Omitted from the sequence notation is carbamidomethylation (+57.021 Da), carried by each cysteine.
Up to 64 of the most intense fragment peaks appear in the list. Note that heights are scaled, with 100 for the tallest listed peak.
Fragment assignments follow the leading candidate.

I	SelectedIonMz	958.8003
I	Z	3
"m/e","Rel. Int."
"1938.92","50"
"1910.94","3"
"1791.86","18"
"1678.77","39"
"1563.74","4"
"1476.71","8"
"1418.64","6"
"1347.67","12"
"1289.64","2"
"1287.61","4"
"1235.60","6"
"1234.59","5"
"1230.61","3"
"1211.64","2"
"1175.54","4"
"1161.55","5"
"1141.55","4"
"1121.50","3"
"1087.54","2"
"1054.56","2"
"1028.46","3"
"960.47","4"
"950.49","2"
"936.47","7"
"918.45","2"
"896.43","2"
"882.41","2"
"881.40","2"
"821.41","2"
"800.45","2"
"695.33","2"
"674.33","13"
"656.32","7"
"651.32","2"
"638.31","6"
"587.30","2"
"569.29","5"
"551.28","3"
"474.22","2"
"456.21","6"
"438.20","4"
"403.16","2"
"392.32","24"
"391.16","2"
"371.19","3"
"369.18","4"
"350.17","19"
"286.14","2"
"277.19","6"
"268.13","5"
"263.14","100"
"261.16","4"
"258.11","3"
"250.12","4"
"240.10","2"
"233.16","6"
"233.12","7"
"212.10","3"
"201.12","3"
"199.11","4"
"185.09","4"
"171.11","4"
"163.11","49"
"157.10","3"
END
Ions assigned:
- y(2), 263.14
- y(3), 350.17
- y(9), 936.47
- b(2), 261.16
- b(5), 651.32
- b(9), 1121.50
- b(10), 1234.59
- b(11), 1347.67
- b(11)^2, 674.33
- b(12), 1476.71
- b(13), 1563.74
- b(14), 1678.77
- b(15), 1791.86
- b(15)^2, 896.43
- b(16), 1938.92
- y(8)-H2O, 821.41
- y(9)-H2O, 918.45
- a(2), 233.16
- SP-CO internal, 157.10
- PT-CO internal, 171.11
- SP internal, 185.09
- PT internal, 199.11
- SL internal, 201.12
- PTS-H2O internal, 268.13
- PTS internal, 286.14
- FDQ internal, 391.16
- PTSTS internal, 474.22
- PTSTSL internal, 587.30
Ranked matches:
* LFDQFFGEHLLESDLFPTSTSLSPF 99%
Modified residues: none
Formula: C136H192N28O41
Precursor mass error: -0.3 ppm
Share of listed intensity explained: 62%
Bonds covered: 12 of 24
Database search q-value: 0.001
Protein match: Alpha-crystallin B chain (CRYAB, P02511)
Termini: one end was not made by the enzyme
Residues whose order the peaks leave open: L1-F2, D3-F5, F6-H9, P17-L22, P24-F25

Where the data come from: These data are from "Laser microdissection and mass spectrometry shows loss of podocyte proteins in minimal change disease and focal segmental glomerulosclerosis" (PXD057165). Derived from Homo sapiens. Proteins were subjected to digestion with trypsin. Tandem mass spectra were obtained on Q Exactive.